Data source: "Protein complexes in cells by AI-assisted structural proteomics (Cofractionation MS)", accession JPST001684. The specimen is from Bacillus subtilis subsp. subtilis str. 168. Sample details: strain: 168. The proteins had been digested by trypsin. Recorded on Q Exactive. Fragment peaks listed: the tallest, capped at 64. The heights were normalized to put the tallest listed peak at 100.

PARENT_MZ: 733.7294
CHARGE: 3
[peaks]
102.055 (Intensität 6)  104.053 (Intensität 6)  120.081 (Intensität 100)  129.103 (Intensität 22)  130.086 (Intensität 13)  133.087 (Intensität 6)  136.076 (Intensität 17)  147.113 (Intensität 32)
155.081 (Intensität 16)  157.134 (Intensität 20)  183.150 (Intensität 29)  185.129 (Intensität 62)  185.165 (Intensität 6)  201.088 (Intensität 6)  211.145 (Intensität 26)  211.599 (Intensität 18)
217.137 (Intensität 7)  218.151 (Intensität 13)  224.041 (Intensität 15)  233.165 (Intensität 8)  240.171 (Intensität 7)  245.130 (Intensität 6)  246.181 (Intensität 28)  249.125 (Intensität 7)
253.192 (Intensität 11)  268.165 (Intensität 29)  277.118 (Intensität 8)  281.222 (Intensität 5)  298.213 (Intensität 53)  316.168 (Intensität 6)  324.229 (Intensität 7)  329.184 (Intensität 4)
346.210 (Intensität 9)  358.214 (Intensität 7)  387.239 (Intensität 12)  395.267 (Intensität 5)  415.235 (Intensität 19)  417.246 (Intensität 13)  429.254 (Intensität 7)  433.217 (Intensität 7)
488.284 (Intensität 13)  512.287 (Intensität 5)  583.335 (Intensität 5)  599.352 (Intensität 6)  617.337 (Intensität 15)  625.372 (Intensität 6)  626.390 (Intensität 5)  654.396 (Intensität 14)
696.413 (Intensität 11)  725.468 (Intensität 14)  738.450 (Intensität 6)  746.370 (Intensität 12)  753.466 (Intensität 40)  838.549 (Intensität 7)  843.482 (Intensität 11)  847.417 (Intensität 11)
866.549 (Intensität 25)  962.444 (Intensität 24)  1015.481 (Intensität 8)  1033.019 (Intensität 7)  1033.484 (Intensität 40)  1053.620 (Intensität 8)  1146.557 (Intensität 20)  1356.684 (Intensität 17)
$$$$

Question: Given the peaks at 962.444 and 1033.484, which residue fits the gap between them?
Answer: They sit 71.040 apart, and that matches alanine (A) (residue mass 71.037).

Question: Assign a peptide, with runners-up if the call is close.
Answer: IAIMPGIFPIIADTEEAAQAK [0.99]

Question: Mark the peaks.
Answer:
m/z 102.06: imm(E)
m/z 104.05: imm(M)
m/z 120.08: imm(F)
m/z 129.10: y1-H2O
m/z 130.09: y1-NH3
m/z 147.11: y1
m/z 155.08: int. PG
m/z 157.13: a2
m/z 183.15: int. PI-CO
m/z 185.13: b2
m/z 201.09: int. EA
m/z 211.15: int. PI
m/z 218.15: y2
m/z 245.13: int. FP
m/z 268.17: int. PGI
m/z 298.21: b3
m/z 316.17: int. AIM
m/z 324.23: int. PII
m/z 329.18: y3-NH3
m/z 346.21: y3
m/z 358.21: int. IFP
m/z 395.27: int. PIIA
m/z 415.24: int. PGIF
m/z 417.25: y4
m/z 429.25: b4
m/z 488.28: y5
m/z 512.29: int. PGIFP
m/z 625.37: int. PGIFPI
m/z 696.41: b7
m/z 746.37: y7
m/z 843.48: b8
m/z 847.42: y8
m/z 962.44: y9
m/z 1033.48: y10
m/z 1053.62: b10
m/z 1146.56: y11